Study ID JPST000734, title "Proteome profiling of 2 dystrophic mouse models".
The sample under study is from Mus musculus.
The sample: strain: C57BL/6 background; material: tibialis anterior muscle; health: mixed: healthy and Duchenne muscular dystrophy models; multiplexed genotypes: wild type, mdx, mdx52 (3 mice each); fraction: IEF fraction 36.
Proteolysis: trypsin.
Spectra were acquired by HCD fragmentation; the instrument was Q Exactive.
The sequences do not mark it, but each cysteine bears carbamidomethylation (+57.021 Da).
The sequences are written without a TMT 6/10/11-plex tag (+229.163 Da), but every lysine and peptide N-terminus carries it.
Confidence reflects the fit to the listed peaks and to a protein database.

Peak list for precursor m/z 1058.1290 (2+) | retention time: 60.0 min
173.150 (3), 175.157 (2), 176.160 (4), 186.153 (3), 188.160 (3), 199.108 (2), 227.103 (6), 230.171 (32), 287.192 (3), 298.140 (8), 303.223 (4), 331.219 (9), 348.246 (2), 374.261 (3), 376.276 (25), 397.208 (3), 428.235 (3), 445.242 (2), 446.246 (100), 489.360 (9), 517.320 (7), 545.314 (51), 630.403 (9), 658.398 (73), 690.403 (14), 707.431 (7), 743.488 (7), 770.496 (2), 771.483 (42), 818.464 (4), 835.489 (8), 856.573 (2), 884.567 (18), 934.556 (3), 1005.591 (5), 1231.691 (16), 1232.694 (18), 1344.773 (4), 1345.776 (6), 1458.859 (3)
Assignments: 376.276 [y1 +K], 489.360 [y2 +I], 707.431 [y3 +W(diox)], 835.489 [y4 +Q], 934.556 [y5 +V], 1005.591 [y6 +A], 1231.691 [y8 +PE], 1344.773 [y9 +L], 331.219 [b1 +T], 446.246 [b2 +D], 545.314 [b3 +V], 658.398 [b4 +L], 771.483 [b5 +I], 884.567 [b6 +L], 690.403 [y3-17], 818.464 [y4-17], 428.235 [b2-18], 303.223 [a1], 517.320 [a3], 630.403 [a4], 743.488 [a5], 856.573 [a6], 199.108 [int. PE-28], 227.103 [int. PE], 298.140 [int. PEA], 397.208 [int. PEAV], 230.171 [cleaved tag], 1232.694 [y8 iso1], 1345.776 [y9 iso1]
Sequences that fit:
#1 TDVLILPEAVQW(diox)IK, 90%
Molecular formula: C93[13C]8H165N19[15N]2O27
Monoisotopic mass: 2114.2393 Da
Share of listed intensity explained: 94%
Bonds covered: 12 of 13
From protein: Endoplasmic reticulum aminopeptidase 1 (Erap1, Q9EQH2)
Position in protein: 575-588
Measured neutral mass: 2114.243 Da
Residues the ladder does not order: P7-E8